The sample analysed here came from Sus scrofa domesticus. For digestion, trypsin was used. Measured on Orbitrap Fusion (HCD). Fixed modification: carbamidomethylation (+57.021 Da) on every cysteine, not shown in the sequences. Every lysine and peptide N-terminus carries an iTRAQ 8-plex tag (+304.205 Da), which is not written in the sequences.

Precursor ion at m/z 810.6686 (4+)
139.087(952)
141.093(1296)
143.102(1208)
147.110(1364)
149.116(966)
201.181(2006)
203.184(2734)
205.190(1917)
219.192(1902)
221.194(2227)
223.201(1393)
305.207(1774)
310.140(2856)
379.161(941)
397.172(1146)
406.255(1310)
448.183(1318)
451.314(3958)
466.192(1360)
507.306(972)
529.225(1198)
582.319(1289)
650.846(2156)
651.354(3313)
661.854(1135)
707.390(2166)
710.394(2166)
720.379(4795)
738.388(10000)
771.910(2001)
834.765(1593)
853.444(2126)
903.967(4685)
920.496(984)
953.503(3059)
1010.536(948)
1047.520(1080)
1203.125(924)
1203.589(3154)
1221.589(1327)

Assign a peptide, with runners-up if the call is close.
TTSGSPPDSSLVTYELHSRPEQDK (99%)

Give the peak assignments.
738.388 b5, 720.379 b5-H2O, 903.967 y12 2+, 451.314 y1, 651.354 b4, 1203.589 b10-H2O, 953.503 y13 2+, 310.140 int. PPD, 707.390 y9 2+, 710.394 a5, 650.846 y8 2+, 853.444 y11 2+, 771.910 y10 2+, 834.765 y19 3+, 1221.589 b10, 406.255 b1, 582.319 y7 2+, 397.172 int. SPPD, 1047.520 b8, 920.496 y5, 507.306 b2, 1203.125 y18 2+

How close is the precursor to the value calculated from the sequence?
The mass error is -3.5 ppm, as the calculated m/z is 810.6715.

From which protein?
Dynactin subunit 2 (DCTN2, A0A5G2QD80), residues 198 to 221.

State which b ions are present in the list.
b1, b2, b4, b5, b8 and b10.